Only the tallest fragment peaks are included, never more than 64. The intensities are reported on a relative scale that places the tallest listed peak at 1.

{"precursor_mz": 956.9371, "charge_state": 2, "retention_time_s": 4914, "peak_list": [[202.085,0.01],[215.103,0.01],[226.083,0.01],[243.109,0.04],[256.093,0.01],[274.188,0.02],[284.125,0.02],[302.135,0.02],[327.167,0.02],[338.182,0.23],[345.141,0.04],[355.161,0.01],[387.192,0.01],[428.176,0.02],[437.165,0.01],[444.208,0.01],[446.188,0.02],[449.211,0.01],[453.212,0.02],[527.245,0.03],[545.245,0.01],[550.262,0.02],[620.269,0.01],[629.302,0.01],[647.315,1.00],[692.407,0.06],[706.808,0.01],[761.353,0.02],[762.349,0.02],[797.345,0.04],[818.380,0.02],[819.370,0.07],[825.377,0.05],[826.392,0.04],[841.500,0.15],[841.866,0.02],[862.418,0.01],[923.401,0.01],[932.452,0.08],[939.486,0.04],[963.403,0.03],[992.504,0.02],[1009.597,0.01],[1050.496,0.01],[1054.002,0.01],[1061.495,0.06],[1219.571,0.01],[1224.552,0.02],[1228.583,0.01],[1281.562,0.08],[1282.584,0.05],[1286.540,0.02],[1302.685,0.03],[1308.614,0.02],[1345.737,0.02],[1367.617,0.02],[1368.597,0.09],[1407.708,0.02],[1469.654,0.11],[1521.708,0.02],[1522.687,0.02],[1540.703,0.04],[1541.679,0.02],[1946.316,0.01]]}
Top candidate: VDSAATSGYEIGN[+0.9840]PPDYR 99%
Modified residues: deamidation on N13 | Calculated mass: 1911.8487 Da | Precursor error: +5.7 ppm | Share of listed intensity explained: 68% | Backbone bonds with an ion: 15 of 17 | Taxon: Homo sapiens | Observed mass: 1911.860 Da | Stretches of unproven order: V1-D2, Y17-R18
Ion assignments:
ion	m/z
y2	338.182
y3	453.212
y4	550.262
y5	647.315
y6	762.349
y7	819.370
y8	932.452
y9	1061.495
y10	1224.552
y11	1281.562
y12	1368.597
y13	1469.654
y14	1540.703
b2	215.103
b3	302.135
b5	444.208
y5-H2O	629.302
y14-H2O	1522.687
b3-H2O	284.125
b4-H2O	355.161
b6-H2O	527.245
b10-H2O	963.403
int. DSAA	345.141
int. SGYE	437.165

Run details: This one is from Homo sapiens. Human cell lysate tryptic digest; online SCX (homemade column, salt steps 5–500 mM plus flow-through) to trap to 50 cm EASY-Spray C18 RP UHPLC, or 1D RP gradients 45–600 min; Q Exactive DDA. Sample conditions: run type: fraction series; material: cell lysate tryptic digest; method: 2D SCX-RP UHPLC-MS/MS, long gradients; fraction: SCX 10 mM salt step. Enzymatic digestion was performed using trypsin. Fragmentation type: HCD.